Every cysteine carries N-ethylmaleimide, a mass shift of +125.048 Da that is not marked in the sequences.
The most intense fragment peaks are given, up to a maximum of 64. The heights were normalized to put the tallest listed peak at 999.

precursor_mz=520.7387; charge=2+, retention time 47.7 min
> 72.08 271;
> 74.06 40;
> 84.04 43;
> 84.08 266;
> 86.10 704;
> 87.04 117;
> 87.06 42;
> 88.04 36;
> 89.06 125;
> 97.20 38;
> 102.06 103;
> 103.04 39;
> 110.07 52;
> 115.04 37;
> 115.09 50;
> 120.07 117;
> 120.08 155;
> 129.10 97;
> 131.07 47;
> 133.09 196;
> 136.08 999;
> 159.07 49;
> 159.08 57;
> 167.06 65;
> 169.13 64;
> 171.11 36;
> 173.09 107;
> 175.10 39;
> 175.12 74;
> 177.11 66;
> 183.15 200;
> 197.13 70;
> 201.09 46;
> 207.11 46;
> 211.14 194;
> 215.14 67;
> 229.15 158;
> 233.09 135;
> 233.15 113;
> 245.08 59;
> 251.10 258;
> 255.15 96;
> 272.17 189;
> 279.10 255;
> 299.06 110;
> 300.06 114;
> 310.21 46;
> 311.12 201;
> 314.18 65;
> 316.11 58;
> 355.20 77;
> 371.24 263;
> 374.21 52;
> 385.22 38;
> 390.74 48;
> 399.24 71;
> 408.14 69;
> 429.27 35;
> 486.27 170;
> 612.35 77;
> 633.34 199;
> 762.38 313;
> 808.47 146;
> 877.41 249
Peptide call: YDEFDVPR
ID confidence: 99%
Modifications: none | Elemental formula: C47H65N11O16 | Monoisotopic mass: 1039.4611 Da | Protein match: FIP (Fungus-Induced Protein) Related (CELE_ZK813.3, Q23604) | Residues: 58-65 | Protein's organism: Caenorhabditis elegans | Measured neutral mass: 1039.463 Da | Termini: one end was not made by the enzyme | Order taken from the database: none
Fragment annotation: 175.12: y1; 272.17: y2; 371.24: y3; 486.27: y4; 633.34: y5; 762.38: y6; 877.41: y7; 279.10: b2; 408.14: b3; 255.15: y2-NH3; 251.10: a2; 169.13: int VP-CO; 197.13: int VP; 245.08: int DE; 72.08: imm V; 84.04: imm E-H2O; 88.04: imm D; 102.06: imm E; 120.08: imm F; 136.08: imm Y

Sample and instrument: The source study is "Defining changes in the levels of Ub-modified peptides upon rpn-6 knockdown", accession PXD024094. The sample analysed here came from Caenorhabditis elegans. Sample conditions: material: whole worms; genotype: wild type; time: day 5 of adulthood; extract: diGly (K-ε-GG) peptide enrichment; treatment: rpn-6 RNAi. Proteins were subjected to digestion with trypsin. Recorded with HCD fragmentation (instrument: Q Exactive HF).